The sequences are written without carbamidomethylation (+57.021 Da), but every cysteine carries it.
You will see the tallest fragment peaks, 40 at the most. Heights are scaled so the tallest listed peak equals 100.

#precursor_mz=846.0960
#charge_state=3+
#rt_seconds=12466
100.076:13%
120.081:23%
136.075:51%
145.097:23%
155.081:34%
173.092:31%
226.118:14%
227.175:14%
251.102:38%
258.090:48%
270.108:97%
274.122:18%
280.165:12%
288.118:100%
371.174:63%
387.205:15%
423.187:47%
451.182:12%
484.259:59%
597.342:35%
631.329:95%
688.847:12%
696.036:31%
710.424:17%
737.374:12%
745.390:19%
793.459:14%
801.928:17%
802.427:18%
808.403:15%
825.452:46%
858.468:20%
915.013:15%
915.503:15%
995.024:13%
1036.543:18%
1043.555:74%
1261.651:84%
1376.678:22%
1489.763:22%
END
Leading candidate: ATDYPCLLILDPQNEFETLRK
How sure: firm, 99%
Elemental formula: C113H178N28O36S | Bonds covered: 12 of 20 | From protein: TBC1 domain family member 13 (TBC1D13, Q9NVG8) | Measured neutral mass: 2535.266 Da
Explained peaks: {"Imm-F": 120.081, "Imm-Y": 136.075, "a2": 145.097, "b2-H2O": 155.081, "b2": 173.092, "int. PQ": 226.118, "int. LL": 227.175, "int. PC": 258.090, "b3-H2O": 270.108, "int. CL": 274.122, "b3": 288.118, "int. PCL": 371.174, "int. CLL": 387.205, "a4": 423.187, "b4": 451.182, "int. PCLL": 484.259, "int. PCLLI": 597.342, "y10(2+)": 631.329, "y11(2+)": 688.847, "int. PCLLIL": 710.424, "y12(2+)": 745.390, "y6": 793.459, "y13(2+)": 801.928, "y13(2+) isotope": 802.427, "y14(2+)": 858.468, "y15(2+)": 915.013, "y16(2+)": 995.024, "y8": 1036.543, "y17(2+)": 1043.555, "y10": 1261.651, "y11": 1376.678, "y12": 1489.763}

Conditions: The sample was sourced from Homo sapiens. Experimental condition: material: colorectal tissue, microdissected cells (FFPE); clinical group: adenoma. Cleavage enzyme: trypsin. These are HCD spectra.